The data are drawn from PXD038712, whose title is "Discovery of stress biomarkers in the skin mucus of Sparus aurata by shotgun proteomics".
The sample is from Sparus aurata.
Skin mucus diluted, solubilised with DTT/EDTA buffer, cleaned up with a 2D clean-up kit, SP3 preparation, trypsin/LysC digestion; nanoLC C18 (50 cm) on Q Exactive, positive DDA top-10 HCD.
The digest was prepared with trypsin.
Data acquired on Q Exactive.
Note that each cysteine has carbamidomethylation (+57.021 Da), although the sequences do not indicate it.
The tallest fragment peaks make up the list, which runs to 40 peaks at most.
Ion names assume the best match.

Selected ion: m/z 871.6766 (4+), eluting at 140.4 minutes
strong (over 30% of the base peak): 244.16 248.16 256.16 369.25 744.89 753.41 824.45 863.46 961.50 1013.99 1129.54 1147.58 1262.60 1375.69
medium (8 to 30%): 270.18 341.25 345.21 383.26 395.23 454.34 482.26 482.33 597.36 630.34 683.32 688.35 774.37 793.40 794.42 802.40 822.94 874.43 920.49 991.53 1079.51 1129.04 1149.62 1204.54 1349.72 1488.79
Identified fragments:
m/z 248.16: y2
m/z 345.21: y3
m/z 630.34: y6
m/z 793.40: y7
Peptide: SYGPGYGPPPPPPGEYGGHAESPVVMLYGLDPTK, low, 60%
Observed mass: 3482.677 Da